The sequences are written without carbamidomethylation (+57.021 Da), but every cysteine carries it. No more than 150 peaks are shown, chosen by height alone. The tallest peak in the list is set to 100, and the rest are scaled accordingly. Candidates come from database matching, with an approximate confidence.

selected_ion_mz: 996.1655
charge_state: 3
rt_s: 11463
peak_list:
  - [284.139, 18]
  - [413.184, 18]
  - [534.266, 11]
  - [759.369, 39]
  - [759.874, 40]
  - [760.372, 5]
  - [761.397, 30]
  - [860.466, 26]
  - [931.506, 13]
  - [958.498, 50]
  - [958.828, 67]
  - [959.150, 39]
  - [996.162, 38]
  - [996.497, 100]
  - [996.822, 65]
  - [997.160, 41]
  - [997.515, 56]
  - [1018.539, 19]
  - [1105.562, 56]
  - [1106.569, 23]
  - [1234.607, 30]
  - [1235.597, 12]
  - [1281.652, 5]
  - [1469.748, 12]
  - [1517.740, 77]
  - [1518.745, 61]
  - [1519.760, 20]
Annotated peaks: 534.266 y4+, 761.397 y6+ +QV, 860.466 y7+ +V, 931.506 y8+ +A, 1018.539 y9+ +S, 1105.562 y10+ +S, 1234.607 y11+ +E, 1517.740 y13+ +PW, 759.369 y13++, 1281.652 b13+, 1469.748 b15+ +ST, 996.162 precursor+++, 284.139 int. PW, 413.184 int. PWE, 759.874 y13++ iso1, 760.372 y13++ iso2, 996.497 precursor+++ iso1, 1106.569 y10+ iso1, 1518.745 y13+ iso1, 1519.760 y13+ iso2
Peptide candidates:
- ASPTPSEAKEALVSTPWESSAVQVMVER [90%]
Modified residues: none | Calculated monoisotopic mass: 2985.4754 Da | Error: -0.2 ppm | Share of listed intensity explained: 66% | Protein: DNA gyrase subunit A (gyrA, Q88M08) | Position in protein: 400-427 | Species: Pseudomonas putida | Neutral mass: 2985.475 Da | Order not fixed by the main ion series: A1-V13, S14-T15, P16-W17, Q23-V24, M25-R28

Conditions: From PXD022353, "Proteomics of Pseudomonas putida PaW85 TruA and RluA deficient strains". The sample is from Pseudomonas putida KT2440. The sample: strain: PaW85 (KT2440 isogenic); material: whole cells; genotype: truA deletion; medium: M9 glucose + casamino acids; time: mid-log phase. Digest: trypsin. Instrument for these spectra: LTQ Orbitrap XL.